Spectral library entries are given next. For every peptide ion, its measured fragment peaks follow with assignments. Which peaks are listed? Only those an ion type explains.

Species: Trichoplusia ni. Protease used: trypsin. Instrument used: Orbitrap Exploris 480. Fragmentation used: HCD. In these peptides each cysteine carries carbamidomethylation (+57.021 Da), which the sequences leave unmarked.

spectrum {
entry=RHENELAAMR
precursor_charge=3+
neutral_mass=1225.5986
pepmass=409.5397
Product m/z	Relative	annotation
143.083	4	int(AA)
147.588	14	b2²⁺
157.110	3	y1-H2O
158.094	8	y1-NH3
175.120	35	y1
203.087	3	int(AM)
212.110	9	b3²⁺
224.624	3	y4²⁺
226.084	6	int(EN-H2O)
244.095	5	int(EN)
256.167	4	int(LAA)
260.127	3	b4-H2O²⁺
260.620	6	b4-NH3²⁺
269.132	44	b4²⁺
277.143	6	b2-NH3
289.134	12	y2-NH3
294.169	20	b2
306.161	13	y2
324.648	2	b5-H2O²⁺
325.139	11	b5-NH3²⁺
333.653	47	b5²⁺
360.173	8	y3-NH3
377.199	38	y3
381.683	4	b6-NH3²⁺
390.197	7	b6²⁺
395.218	4	a3
423.212	14	b3
431.209	3	y4-NH3
448.236	100	y4
458.227	5	y8-H2O²⁺
509.264	4	a4
537.257	24	b4
561.321	29	y5
638.304	26	a5
648.291	3	b5-H2O
649.275	5	b5-NH3
666.300	53	b5
672.354	5	y6-H2O
690.366	7	y6
751.393	3	a6
779.387	4	b6
}
How sure: almost certain

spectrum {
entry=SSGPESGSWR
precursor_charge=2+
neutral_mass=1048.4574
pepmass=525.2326
Product m/z	Relative	annotation
127.087	33	int(GP-CO)
145.062	2	int(SG)
147.077	23	a2
155.083	32	int(GP)
157.062	15	b2-H2O
159.092	2	W immonium
175.073	14	b2
175.120	13	y1
199.072	4	int(ES-H2O)
199.109	14	int(PE-CO)
214.083	14	b3-H2O
217.083	3	int(ES)
227.104	17	int(PE)
232.093	2	b3
266.116	2	int(GPE-H2O)
284.126	10	int(GPE)
296.126	2	int(PES-H2O)
314.136	4	int(PES)
344.174	2	y2-NH3
361.202	5	y2
371.158	4	int(SGPE)
400.690	16	y7-H2O²⁺
409.695	66	y7²⁺
429.202	6	y8-H2O²⁺
438.206	14	y8²⁺
440.181	2	b5-H2O
448.232	7	y3
458.191	2	b5
505.255	43	y4
516.236	2	prec-H2O²⁺
574.277	3	y5-H2O
592.288	100	y5
703.321	21	y6-H2O
721.331	65	y6
800.375	2	y7-H2O
818.384	37	y7
857.394	2	y8-H2O
858.384	2	y8-NH3
875.406	46	y8
944.429	2	y9-H2O
962.433	3	y9
}
How sure: highly likely

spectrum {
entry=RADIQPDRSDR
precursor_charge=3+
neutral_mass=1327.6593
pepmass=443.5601
Product m/z	Relative	annotation
157.110	7	y1-H2O
158.094	4	y1-NH3
175.120	73	y1
213.088	3	int(PD)
228.147	4	b2
242.151	4	int(IQ)
258.632	2	y4-NH3²⁺
267.145	56	y4²⁺
273.121	3	y2-NH3
290.148	4	y2
292.663	3	b5²⁺
326.148	8	b3-NH3
343.174	100	b3
359.169	7	y3-H2O
364.671	19	y6-NH3²⁺
373.185	12	y6²⁺
377.180	15	y3
437.217	5	y7²⁺
437.560	7	prec-H2O³⁺
437.888	90	prec-NH3³⁺
439.232	6	b4-NH3
456.259	49	b4
476.754	4	b8²⁺
484.752	2	y8-H2O²⁺
493.757	69	y8²⁺
511.262	3	b9-H2O²⁺
516.256	8	y4-NH3
533.281	4	y4
542.760	4	y9-NH3²⁺
551.272	14	y9²⁺
556.323	5	a5
567.290	8	b5-NH3
569.273	11	b10-NH3²⁺
571.250	7	int(PDRSD)
577.785	43	b10²⁺
584.319	20	b5
586.790	73	y10²⁺
631.284	14	y5-NH3
727.354	3	y6-H2O
728.338	57	y6-NH3
745.366	6	y6
779.369	6	b7-NH3
796.402	19	b7
}
How sure: almost certain